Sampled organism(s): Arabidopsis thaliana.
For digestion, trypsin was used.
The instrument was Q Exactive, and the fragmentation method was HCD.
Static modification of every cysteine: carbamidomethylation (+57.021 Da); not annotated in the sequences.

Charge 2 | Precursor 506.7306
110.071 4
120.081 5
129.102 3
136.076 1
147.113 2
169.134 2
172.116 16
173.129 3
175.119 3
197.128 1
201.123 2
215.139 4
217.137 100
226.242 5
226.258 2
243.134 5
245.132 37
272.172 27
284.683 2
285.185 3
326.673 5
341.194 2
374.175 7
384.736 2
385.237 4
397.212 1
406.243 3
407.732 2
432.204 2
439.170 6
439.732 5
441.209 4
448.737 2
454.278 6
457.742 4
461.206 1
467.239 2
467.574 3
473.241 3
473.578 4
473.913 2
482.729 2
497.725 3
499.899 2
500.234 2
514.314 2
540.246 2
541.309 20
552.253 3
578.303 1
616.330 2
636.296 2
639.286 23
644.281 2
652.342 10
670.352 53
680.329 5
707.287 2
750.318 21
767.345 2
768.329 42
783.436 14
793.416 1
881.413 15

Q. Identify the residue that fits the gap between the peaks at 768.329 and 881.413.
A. The interval measures 113.084 and matches leucine or isoleucine (L/I), residue mass 113.084.

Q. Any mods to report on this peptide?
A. Yes, it has phosphorylation on S6.

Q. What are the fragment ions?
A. 175.119 = y1 | 272.172 = y2 | 439.170 = y3 | 552.253 = y4 | 639.286 = y5 | 768.329 = y6 | 881.413 = y7 | 441.209 = y7²⁺ | 245.132 = b2 | 374.175 = b3 | 461.206 = b4 | 341.194 = y3-H3PO4 | 454.278 = y4-H3PO4 | 541.309 = y5-H3PO4 | 670.352 = y6-H3PO4 | 750.318 = y6-H2O | 783.436 = y7-H3PO4 | 432.204 = y7-H2O²⁺ | 217.137 = a2 | 457.742 = parent-H3PO4²⁺ | 497.725 = parent-H2O²⁺ | 173.129 = internal-SI-CO | 201.123 = internal-SI | 215.139 = internal-LE-CO | 243.134 = internal-LE

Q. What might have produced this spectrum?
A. MLESIS(ph)PR (0.99)

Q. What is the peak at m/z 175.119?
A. m/z 175.119 is assigned as y1, that is, the last residue (R), charge 1+.

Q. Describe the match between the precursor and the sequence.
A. With a calculated m/z of 506.7303, the error comes to +0.6 ppm.